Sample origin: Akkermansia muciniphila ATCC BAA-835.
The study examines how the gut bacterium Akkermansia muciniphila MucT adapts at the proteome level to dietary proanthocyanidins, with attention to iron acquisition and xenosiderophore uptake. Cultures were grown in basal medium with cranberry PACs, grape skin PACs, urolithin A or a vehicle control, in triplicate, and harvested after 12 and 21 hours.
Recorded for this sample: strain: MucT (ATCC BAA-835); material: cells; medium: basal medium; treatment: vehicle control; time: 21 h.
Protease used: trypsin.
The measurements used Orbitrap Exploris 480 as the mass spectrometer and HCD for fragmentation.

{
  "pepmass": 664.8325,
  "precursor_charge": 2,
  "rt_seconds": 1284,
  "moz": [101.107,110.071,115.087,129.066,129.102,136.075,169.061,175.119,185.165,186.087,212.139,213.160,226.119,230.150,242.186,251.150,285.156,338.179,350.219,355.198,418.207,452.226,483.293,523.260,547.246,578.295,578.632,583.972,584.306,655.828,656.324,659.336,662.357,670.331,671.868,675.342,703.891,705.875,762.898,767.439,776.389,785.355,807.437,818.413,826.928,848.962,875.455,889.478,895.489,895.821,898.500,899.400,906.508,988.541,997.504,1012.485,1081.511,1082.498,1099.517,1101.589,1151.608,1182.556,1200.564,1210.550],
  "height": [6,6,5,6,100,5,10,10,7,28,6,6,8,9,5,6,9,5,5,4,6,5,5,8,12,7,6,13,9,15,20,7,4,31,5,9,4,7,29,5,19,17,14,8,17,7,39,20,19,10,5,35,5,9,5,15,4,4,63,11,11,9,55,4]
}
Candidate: KTSLNDFANYR
Certainty: secure, 99%
Chemical formula: C58H89N17O19
Calculated monoisotopic mass: 1327.6521 Da
Precursor error: -1.2 ppm
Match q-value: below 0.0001
Source protein: DNA topoisomerase (ATP-hydrolyzing) (Amuc_1286, B2URM6)
Position in protein: 660-670
Precursor neutral mass: 1327.650 Da
Explained peaks: 175.12 y1 +R | 338.18 y2 +Y | 452.23 y3 +N | 523.26 y4 +A | 670.33 y5 +F | 785.36 y6 +D | 899.40 y7 +N | 1012.49 y8 +L | 1099.52 y9 +S | 1200.56 y10 +T | 230.15 b2 +KT | 659.34 b6 | 1081.51 y9-H2O | 1082.50 y9-NH3 | 1182.56 y10-H2O | 212.14 b2-H2O | 101.11 a1 | 655.83 precursor-H2O++ | 656.32 precursor-NH3++ | 136.08 Imm-Y
Apparently also in the isolation window: GQVIIKPGTVKPHKNFKAEVYVLTKEEGGR [z=5] - 186.09 b2 | 285.16 b3 | 418.21 y4 | 547.25 y5 | 675.34 y6 | 776.39 y7 | 889.48 y8 | 988.54 y9 | 1151.61 y10